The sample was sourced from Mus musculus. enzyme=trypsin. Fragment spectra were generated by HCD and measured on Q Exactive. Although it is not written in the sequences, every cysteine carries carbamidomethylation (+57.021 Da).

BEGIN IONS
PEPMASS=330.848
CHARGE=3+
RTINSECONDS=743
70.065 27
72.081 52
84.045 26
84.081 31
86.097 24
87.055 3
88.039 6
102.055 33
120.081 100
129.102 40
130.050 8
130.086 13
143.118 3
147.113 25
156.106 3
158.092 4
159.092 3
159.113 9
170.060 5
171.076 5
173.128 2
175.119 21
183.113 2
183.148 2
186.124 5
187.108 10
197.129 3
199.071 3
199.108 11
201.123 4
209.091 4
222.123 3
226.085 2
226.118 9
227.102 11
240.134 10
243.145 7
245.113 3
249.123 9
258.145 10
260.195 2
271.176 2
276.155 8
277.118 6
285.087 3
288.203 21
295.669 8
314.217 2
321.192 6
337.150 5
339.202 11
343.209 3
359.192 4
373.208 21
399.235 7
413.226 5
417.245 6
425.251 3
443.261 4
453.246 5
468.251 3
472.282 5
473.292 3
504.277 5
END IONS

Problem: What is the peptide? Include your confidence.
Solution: FENKVPEK
Certainty: 98%

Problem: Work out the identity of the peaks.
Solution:
- 147.113: y1
- 276.155: y2
- 373.208: y3
- 187.108: y3++
- 277.118: b2
- 129.102: y1-H2O
- 130.086: y1-NH3
- 258.145: y2-H2O
- 413.226: y7-H2O++
- 249.123: a2
- 197.129: int(VP)
- 199.108: int(PE-CO)
- 209.091: int(PE-H2O)
- 227.102: int(PE)
- 243.145: int(NK)
- 70.065: imm. P
- 72.081: imm. V
- 84.045: imm. E-H2O
- 84.081: imm. K-NH3
- 87.055: imm. N
- 102.055: imm. E
- 120.081: imm. F